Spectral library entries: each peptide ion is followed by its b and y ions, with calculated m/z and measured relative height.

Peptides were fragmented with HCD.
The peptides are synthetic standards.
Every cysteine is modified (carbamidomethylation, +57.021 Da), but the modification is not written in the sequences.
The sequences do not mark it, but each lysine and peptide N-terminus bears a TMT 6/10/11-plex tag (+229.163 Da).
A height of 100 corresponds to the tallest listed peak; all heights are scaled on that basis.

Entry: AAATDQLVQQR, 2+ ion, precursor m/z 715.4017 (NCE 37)
175.119	46	y1
301.207	40	b1
303.178	9	y2
372.244	34	b2
431.236	11	y3
443.282	26	b3
530.305	10	y4
544.329	17	b4
643.389	4	y5
659.356	78	b5
771.447	100	y6
787.415	86	b6
886.474	13	y7
900.499	61	b7
987.522	18	y8
999.567	28	b8
1058.559	29	y9
1127.626	12	b9
1129.596	47	y10
1255.684	21	b10

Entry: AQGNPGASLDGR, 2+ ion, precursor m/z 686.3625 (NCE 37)
175.119	7	y1
232.140	100	y2
301.207	17	b1
347.167	3	y3
429.266	10	b2
460.251	1	y4
486.287	6	b3
547.283	2	y5
600.330	24	b4
675.342	1	y7
754.405	3	b6
772.395	8	y8
825.442	3	b7
886.438	1	y9
912.474	3	b8
943.459	4	y10
1071.518	3	y11
1140.585	8	b10

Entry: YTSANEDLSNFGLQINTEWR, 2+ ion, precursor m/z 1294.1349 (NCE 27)
175.119	21	y1
361.198	49	y2
393.234	33	b1
494.281	22	b2
581.313	21	b3
591.289	10	y4
652.350	22	b4
705.331	33	y5
766.393	10	b5
818.416	20	y6
895.436	29	b6
946.474	25	y7
1010.463	100	b7
1116.580	30	y9
1123.547	27	b8
1210.579	10	b9
1263.648	20	y10
1324.622	17	b10
1377.691	8	y11
1464.723	19	y12
1471.690	19	b11
1528.712	9	b12
1577.807	31	y13

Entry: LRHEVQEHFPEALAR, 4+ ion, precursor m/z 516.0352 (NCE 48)
175.119	75	y1
246.156	14	y2
250.181	7	b2^2
314.171	7	y8^3
318.711	19	b3^2
328.690	9	y6^2
343.254	18	b1
359.240	11	y3
383.232	88	b4^2
430.277	63	y4
432.766	40	b5^2
496.796	100	b6^2
499.355	18	b2
559.320	52	y5
561.317	47	b7^2
629.846	5	b8^2
636.414	4	b3
656.373	65	y6
765.457	16	b4
803.441	5	y7
864.525	11	b5
992.584	7	b6
1121.626	8	b7

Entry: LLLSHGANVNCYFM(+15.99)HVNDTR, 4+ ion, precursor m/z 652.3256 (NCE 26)
276.167	100	y2
397.260	17	b5^2
425.771	17	b6^2
461.290	17	b7^2
505.237	11	y4
518.311	17	b8^2
567.845	11	b9^2
569.422	6	b3
604.305	11	y5
624.867	11	b10^2
656.454	22	b4
668.332	11	b15^3
701.355	6	b16^3
704.882	11	b11^2
736.806	6	y11^2
741.364	11	y6
777.712	72	b18^3
786.414	6	b12^2
843.362	6	y13^2
859.948	6	b13^2
907.391	17	y15^2

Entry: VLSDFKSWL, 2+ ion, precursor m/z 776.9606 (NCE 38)
318.181	3	y2
329.239	100	b1
442.323	45	b2
529.355	16	b3
574.858	40	b6^2
618.374	46	b7^2
644.382	87	b4
711.413	24	b8^2
762.471	24	y4
791.450	16	b5
909.540	50	y5
1024.567	11	y6
1111.599	37	y7
1224.683	44	y8

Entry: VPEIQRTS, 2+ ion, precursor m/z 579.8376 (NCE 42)
106.050	3	y1
207.098	8	y2
329.239	100	b1
363.199	11	y3
476.793	12	b6^2
491.257	7	y4
555.334	71	b3
604.341	30	y5
668.418	24	b4
733.384	8	y6
796.477	7	b5
830.437	92	y7

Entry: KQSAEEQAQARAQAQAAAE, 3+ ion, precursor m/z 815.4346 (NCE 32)
148.060	82	y1
219.098	100	y2
290.135	18	y3
294.218	9	b1^2
358.247	9	b2^2
361.172	9	y4
401.763	18	b3^2
437.282	18	b4^2
501.803	45	b5^2
566.324	59	b6^2
587.428	9	b1
630.353	77	b7^2
665.872	45	b8^2
729.901	36	b9^2
765.420	14	b10^2
843.470	14	b11^2
878.989	9	b12^2
915.464	9	y9
943.018	32	b13^2
978.537	45	b14^2
986.501	14	y10
1002.598	9	b5
1042.566	77	b15^2
1078.085	77	b16^2
1113.603	64	b17^2
1114.560	32	y11
1131.641	9	b6
1149.122	9	b18^2
1185.597	9	y12

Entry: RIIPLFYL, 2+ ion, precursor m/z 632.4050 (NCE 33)
132.102	5	y1
295.165	41	y2
355.250	11	b4^2
386.271	2	b1
411.792	34	b5^2
442.234	3	y3
485.326	100	b6^2
499.355	3	b2
566.858	71	b7^2
612.439	19	b3
652.370	9	y5
822.576	29	b5
969.645	56	b6
1132.708	4	b7

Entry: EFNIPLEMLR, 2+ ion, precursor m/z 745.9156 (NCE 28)
175.119	62	y1
288.203	6	y2
359.213	45	b1
419.243	43	y3
506.281	19	b2
620.324	44	b3
733.408	100	b4
758.423	66	y6
871.507	15	y7
943.545	26	b6
985.550	20	y8
1072.588	55	b7
1132.618	53	y9
1203.628	25	b8
1316.712	29	b9

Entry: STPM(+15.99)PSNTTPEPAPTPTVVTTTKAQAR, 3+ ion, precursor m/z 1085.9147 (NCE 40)
175.119	17	y1
246.156	4	y2
317.202	28	b1
374.215	13	y3
418.250	79	b2
445.252	12	y4
452.282	2	y6^2
502.806	3	y7^2
515.303	3	b3
553.330	6	y8^2
602.864	9	y9^2
652.398	9	y10^2
662.338	100	b4
702.922	5	y11^2
751.449	95	y12^2
801.972	12	y13^2
802.510	12	y5
846.423	14	b6
850.499	42	y14^2
886.017	6	y15^2
903.557	15	y6
934.544	18	y16^2
1004.605	21	y7
1047.591	7	y18^2
1098.115	3	y19^2
1105.653	55	y8
1162.561	19	b9
1204.721	55	y9
1303.790	22	y10
1388.656	6	b11
1404.837	12	y11
1501.890	70	y12
1602.938	9	y13
1699.990	35	y14
1771.027	5	y15
1868.080	11	y16

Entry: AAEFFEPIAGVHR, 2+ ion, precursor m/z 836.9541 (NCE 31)
175.119	75	y1
301.207	50	b1
312.178	10	y2
372.244	30	b2
468.268	10	y4
501.287	70	b3
539.305	10	y5
648.355	40	b4
749.442	100	y7
749.898	10	b12^2
795.424	35	b5
878.484	20	y8
924.466	75	b6
1025.553	25	y9
1134.603	5	b8
1172.621	25	y10
1205.640	5	b9
1262.662	10	b10
1301.664	10	y11
1361.730	10	b11
1372.701	20	y12
1498.789	10	b12